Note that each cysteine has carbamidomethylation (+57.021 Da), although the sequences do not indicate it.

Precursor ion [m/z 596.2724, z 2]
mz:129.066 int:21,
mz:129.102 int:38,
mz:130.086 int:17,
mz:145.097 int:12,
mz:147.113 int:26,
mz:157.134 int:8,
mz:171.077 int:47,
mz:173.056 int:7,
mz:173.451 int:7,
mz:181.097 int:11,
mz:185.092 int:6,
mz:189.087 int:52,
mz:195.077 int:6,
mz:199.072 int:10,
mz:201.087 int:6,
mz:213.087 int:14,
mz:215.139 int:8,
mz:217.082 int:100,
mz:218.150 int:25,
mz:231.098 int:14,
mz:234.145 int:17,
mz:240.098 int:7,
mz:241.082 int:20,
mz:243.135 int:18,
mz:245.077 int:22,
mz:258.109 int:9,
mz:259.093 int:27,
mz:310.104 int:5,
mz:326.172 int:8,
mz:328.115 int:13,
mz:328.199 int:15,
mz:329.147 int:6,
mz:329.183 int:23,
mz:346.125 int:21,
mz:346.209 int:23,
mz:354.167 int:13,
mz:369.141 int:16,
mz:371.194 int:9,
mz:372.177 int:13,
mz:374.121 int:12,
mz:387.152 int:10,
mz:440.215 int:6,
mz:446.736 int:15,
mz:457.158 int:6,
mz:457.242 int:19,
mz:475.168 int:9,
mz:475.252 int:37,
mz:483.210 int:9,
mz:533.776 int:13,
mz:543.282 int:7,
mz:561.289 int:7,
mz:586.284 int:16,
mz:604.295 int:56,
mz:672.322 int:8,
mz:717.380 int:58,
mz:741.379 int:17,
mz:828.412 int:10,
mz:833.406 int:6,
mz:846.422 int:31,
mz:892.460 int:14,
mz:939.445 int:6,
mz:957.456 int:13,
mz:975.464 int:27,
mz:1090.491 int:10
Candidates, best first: {"TDEELEEQAK": "99%"}
Modified residues: none
Chemical formula: C48H78N12O23
Monoisotopic mass: 1190.5303 Da
Error: -0.0 ppm
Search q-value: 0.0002
Protein: WGR domain protein (HMPREF0397_0195, D5RAG0)
Species: Fusobacterium nucleatum
Measured neutral mass: 1190.530 Da
Order taken from the database: none
Ions assigned: [(147.113, "y1"), (218.150, "y2"), (346.209, "y3"), (475.252, "y4"), (604.295, "y5"), (717.380, "y6"), (846.422, "y7"), (975.464, "y8"), (1090.491, "y9"), (217.082, "b2"), (346.125, "b3"), (475.168, "b4"), (129.102, "y1-H2O"), (130.086, "y1-NH3"), (328.199, "y3-H2O"), (329.183, "y3-NH3"), (457.242, "y4-H2O"), (586.284, "y5-H2O"), (828.412, "y7-H2O"), (957.456, "y8-H2O"), (199.072, "b2-H2O"), (328.115, "b3-H2O"), (457.158, "b4-H2O"), (189.087, "a2"), (215.139, "internal EL-CO"), (231.098, "internal EE-CO"), (240.098, "internal EQ-H2O"), (241.082, "internal EE-H2O"), (243.135, "internal EL"), (245.077, "internal DE"), (258.109, "internal EQ"), (259.093, "internal EE"), (329.147, "internal EQA"), (354.167, "internal EEL-H2O"), (369.141, "internal EEQ-H2O"), (372.177, "internal EEL"), (374.121, "internal DEE"), (387.152, "internal EEQ")]

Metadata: Organism of origin: Fusobacterium nucleatum subsp. nucleatum ATCC 23726. The sample: strain: ATCC 23726; material: cells; genome: NZ_CP028109.1. Digestion of the proteins employed trypsin. Data were collected with HCD fragmentation on Orbitrap Fusion.